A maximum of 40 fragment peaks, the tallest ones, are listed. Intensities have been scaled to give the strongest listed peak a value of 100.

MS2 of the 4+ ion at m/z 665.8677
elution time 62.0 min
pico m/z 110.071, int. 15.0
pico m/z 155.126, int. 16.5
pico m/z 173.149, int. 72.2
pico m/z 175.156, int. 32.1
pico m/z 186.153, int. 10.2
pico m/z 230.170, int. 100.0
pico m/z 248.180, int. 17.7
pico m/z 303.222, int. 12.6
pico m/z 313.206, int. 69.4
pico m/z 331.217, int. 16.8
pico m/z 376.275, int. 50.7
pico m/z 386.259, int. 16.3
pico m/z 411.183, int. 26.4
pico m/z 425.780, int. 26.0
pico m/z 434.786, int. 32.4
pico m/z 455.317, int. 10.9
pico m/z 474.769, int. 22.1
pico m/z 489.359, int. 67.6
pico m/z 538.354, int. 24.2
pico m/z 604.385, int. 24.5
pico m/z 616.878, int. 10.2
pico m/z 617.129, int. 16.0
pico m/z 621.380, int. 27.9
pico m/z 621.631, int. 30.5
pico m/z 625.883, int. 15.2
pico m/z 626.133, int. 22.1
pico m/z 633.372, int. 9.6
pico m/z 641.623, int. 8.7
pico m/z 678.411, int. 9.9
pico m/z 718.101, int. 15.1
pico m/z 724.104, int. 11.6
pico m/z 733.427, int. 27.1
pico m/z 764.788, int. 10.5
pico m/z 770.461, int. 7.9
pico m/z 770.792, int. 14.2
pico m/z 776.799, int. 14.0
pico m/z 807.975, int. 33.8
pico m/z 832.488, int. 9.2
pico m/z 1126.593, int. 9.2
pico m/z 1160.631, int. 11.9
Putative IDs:
1) (tmt)-T(ph)PK(tmt)T(ph)PK(tmt)GPSSVEDIK(tmt): confident
Elemental formula: C101[13C]16H200N22[15N]4O38P2
Calculated monoisotopic mass: 2659.4410 Da
Intensity explained: 38%
From protein: Nucleophosmin (NPM1, P06748)
Location: 234-248
Order not shown by the fragments: P2-T4, P5-K6, G7-S10
Interpreted peaks: whole tag = 230.170; y2 = 489.359; y1 = 376.275; y11^2+ = 807.975; y4 = 733.427; b1 = 411.183; y3 = 604.385; b4-98^2+ = 474.769; y9 = 1160.631; y5 = 832.488

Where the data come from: Sampled organism(s): Homo sapiens. Sample conditions: strain: HuCCT1; material: biliary tract cancer cells; extract: IMAC phosphopeptide enrichment. Proteolysis: trypsin. Mass spectrometer used: Q Exactive.